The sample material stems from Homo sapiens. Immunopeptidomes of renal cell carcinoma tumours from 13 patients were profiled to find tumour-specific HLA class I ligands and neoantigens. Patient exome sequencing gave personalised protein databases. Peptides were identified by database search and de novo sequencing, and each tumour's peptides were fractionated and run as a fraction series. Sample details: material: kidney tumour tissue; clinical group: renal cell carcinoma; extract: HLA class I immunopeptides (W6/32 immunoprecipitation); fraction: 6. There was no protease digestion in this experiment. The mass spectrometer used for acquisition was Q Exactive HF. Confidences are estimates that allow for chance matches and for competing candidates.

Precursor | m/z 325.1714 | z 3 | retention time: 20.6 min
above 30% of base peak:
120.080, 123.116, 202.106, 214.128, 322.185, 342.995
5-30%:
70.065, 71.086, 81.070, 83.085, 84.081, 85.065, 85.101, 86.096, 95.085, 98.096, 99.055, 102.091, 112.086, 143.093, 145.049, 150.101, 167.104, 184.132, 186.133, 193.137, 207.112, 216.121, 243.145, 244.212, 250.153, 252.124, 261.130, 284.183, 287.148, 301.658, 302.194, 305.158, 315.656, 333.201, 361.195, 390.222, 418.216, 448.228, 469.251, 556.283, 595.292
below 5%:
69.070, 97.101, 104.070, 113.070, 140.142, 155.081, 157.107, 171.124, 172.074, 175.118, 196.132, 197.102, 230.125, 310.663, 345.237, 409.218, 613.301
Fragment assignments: y2 322.185, y3 469.251, y4 556.283, y5 613.301, b2 214.128, b3 361.195, b4 418.216, y2-17 305.158, y5-18 595.292, b2-17 197.102, b2-17^2 99.055, a2 186.133, a3 333.201, a4 390.222, internal GSFR 448.228, imm. R-17 112.086, imm. F 120.080
Likeliest peptide: RGFGSFRF (99%)
PTMs: none; Elemental formula: C46H64N14O10; Calculated monoisotopic mass: 972.4930 Da; Share of listed intensity explained: 37%; Bond coverage: 5 of 7; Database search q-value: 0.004; Protein match: Transitional endoplasmic reticulum ATPase (VCP, P55072); Protein positions: 766-773; Species: Homo sapiens; Measured neutral mass: 972.492 Da; Residues the ladder does not order: R1-G2, R7-F8